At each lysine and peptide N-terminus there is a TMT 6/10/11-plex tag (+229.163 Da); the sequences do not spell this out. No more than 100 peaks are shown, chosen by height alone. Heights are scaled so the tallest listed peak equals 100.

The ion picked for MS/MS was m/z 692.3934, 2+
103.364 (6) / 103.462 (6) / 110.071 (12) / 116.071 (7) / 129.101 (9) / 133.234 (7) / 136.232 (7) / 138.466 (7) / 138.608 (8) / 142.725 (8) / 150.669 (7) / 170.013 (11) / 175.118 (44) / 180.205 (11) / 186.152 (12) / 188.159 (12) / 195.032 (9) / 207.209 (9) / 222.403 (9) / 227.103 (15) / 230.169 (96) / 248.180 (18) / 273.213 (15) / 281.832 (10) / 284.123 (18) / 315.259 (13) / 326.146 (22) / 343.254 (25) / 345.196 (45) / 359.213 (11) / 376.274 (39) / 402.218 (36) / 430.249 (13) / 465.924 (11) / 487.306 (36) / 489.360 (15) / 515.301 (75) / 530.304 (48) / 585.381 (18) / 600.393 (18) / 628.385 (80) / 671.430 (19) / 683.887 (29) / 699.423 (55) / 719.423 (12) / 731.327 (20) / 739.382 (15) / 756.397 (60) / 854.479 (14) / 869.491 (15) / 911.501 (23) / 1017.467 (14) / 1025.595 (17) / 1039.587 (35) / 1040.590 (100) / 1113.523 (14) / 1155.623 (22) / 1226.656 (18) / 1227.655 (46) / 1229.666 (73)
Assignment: DGLLPEGLGQR
P(correct): 99%
Mods: only the fixed ones
Formula: C57[13C]4H103N16[15N]O19
Matched intensity: 42%
Bond coverage: 7 of 10
Neutral mass: 1382.772 Da
Fragment ions:
175.12	y1
530.30	y5
756.40	y7
1039.59	y10
345.20	b1
402.22	b2
515.30	b3
628.39	b4
854.48	b6
911.50	b7
487.31	a3
600.39	a4
284.12	int PEG
230.17	tag ion

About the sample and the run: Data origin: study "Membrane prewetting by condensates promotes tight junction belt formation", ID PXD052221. The sample is from Canis lupus familiaris. Time-resolved APEX2 proximity proteomics of ZO-1 in MDCK-II cells after a calcium switch, to follow how tight junction composition changes during belt assembly. Samples are compared with the calcium-depleted state (time zero) using TMT10plex labelling. The sample: strain: MDCK-II. The protein sample was treated with trypsin for digestion. These spectra were measured on Orbitrap Fusion Lumos.